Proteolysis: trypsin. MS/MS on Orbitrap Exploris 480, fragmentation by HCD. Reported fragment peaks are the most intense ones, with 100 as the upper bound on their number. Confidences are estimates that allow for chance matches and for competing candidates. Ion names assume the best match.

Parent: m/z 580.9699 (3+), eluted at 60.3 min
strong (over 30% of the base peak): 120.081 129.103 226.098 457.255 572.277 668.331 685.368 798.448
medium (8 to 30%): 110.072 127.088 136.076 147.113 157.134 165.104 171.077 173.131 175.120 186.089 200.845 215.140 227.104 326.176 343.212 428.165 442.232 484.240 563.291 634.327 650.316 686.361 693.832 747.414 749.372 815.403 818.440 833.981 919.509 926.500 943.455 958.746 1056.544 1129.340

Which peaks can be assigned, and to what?
175.120: y(1)+ +R | 343.212: y(3)+ +PA | 457.255: y(4)+ +N | 572.277: y(5)+ +D | 685.368: y(6)+ +L | 798.448: y(7)+ +I | 926.500: y(8)+ +Q | 484.240: b(4)+ | 668.331: b(6)+ +PS | 815.403: b(7)+ +F | 943.455: b(8)+ +Q | 1056.544: b(9)+ +I | 563.291: b(5)-H2O+ | 650.316: b(6)-H2O+ | 634.327: b(11)-NH3++ | 227.104: internal-EP | 120.081: immonium F

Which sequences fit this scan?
{"KEPEPSFQILDNPAR": "almost certain"}

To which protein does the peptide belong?
26S proteasome non-ATPase regulatory subunit 1 (PSMD1, H9G6H3, Anolis carolinensis), residues 872 to 886 (shared; other genes: 1).